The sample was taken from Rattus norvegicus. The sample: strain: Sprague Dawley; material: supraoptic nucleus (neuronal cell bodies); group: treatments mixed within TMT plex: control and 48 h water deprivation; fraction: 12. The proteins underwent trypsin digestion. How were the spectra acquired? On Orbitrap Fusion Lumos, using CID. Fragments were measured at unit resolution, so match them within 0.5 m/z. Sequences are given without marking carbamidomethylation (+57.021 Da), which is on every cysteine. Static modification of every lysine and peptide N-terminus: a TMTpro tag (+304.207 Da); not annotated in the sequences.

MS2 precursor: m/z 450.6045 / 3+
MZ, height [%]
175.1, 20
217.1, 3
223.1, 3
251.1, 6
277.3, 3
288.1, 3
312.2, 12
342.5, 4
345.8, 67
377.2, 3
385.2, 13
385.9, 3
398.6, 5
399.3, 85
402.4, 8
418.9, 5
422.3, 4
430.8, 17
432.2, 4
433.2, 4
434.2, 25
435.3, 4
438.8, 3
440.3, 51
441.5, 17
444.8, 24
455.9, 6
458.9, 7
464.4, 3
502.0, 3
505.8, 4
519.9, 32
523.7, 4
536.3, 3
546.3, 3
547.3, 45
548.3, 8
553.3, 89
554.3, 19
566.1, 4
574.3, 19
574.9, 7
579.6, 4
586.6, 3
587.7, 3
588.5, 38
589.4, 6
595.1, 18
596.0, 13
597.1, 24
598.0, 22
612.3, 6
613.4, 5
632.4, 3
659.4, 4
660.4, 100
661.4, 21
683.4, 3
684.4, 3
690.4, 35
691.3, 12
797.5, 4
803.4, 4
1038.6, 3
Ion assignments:
175.1	y1 +R
312.2	y2 +H
440.3	y3 +Q
553.3	y4 +L
277.3	y4²⁺
690.4	y5 +H
345.8	y5²⁺
803.4	y6 +I
402.4	y6²⁺
458.9	y7²⁺ +I
434.2	b1 +E
547.3	b2 +I
660.4	b3 +I
797.5	b4 +H
399.3	b4²⁺
455.9	b5²⁺ +L
1038.6	b6 +Q
519.9	b6²⁺
588.5	b7²⁺ +H
422.3	y3-H2O
536.3	y4-NH3
632.4	a3
444.8	precursor-H2O³⁺
435.3	b1 M+1
548.3	b2 M+1
554.3	y4 M+1
661.4	b3 M+1
691.3	y5 M+1
Likeliest peptide: EIIHLQHR [near certain]
Modified residues: only the fixed ones
Formula: C54[13C]7H101N17[15N]2O15
Theoretical neutral mass: 1348.7900 Da
Error: +1.2 ppm
Matched intensity: 75%
Bond coverage: 7 of 7
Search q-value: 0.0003
Protein: Ninjurin-2 (Ninj2, Q9JHE8)
Location: 6-13